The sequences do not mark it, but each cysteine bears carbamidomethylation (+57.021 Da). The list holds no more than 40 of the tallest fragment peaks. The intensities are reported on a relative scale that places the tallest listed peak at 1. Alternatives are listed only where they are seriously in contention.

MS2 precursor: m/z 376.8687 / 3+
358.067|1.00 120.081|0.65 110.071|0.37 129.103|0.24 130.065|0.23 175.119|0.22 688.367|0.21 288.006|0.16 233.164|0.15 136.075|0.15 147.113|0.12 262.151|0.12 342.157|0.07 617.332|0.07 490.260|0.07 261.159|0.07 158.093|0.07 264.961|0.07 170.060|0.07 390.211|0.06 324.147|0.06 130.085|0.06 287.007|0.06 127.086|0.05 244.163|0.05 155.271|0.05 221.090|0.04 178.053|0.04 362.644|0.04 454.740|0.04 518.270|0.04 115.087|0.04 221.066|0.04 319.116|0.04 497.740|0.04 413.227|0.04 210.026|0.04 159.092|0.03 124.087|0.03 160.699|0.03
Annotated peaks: y1 +R (175.12); y2 +S (262.15); y3 +Q (390.21); y4 +Q (518.27); y5 +V (617.33); y6 +A (688.37); y7++ +H (413.23); y1-NH3 (158.09); a2 (129.10); internal GFH (342.16); immonium H (110.07); immonium F (120.08)
Match: VGFHAVQQSR
Match probability: 99%
Elemental formula: C49H77N17O14
Calculated monoisotopic mass: 1127.5836 Da
Precursor mass error: +0.6 ppm
Bond coverage: 7 of 9
Measured neutral mass: 1127.584 Da
Order taken from the database: V1-F3

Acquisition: Enzymatic digestion was performed using trypsin. The experiment used Orbitrap Fusion as its mass spectrometer. Note that fragments of known charge are reported as if singly charged.